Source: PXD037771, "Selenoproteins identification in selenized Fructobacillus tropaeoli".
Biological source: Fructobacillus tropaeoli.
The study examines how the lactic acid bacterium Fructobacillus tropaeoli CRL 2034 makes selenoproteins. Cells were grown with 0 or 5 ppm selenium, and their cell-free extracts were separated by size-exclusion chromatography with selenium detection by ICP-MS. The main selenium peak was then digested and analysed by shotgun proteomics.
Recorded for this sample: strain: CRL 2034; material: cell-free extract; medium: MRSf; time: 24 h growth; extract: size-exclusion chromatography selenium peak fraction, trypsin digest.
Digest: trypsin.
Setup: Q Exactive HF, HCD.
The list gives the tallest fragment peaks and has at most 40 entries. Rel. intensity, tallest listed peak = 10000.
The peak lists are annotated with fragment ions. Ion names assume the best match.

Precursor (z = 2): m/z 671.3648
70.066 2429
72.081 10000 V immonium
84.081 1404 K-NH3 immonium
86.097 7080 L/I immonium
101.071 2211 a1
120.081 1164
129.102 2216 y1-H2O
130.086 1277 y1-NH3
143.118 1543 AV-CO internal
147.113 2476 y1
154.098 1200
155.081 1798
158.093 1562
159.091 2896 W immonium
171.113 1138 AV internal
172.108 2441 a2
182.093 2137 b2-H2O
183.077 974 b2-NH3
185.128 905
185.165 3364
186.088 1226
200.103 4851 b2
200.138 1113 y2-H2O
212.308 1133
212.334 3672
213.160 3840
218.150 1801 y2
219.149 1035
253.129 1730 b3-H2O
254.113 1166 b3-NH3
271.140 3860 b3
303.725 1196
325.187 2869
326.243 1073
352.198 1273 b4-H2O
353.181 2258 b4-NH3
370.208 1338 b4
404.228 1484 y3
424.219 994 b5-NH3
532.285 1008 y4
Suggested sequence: QAAVAQLQQWAK (very high, 99%)
Formula: C60H96N18O17 | Monoisotopic mass: 1340.7201 Da | Error: -3.8 ppm | Explained intensity: 68% | Bond coverage: 7 of 11 | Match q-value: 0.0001 | Neutral mass: 1340.715 Da | Residues the ladder does not order: Q1-A2, A5-Q8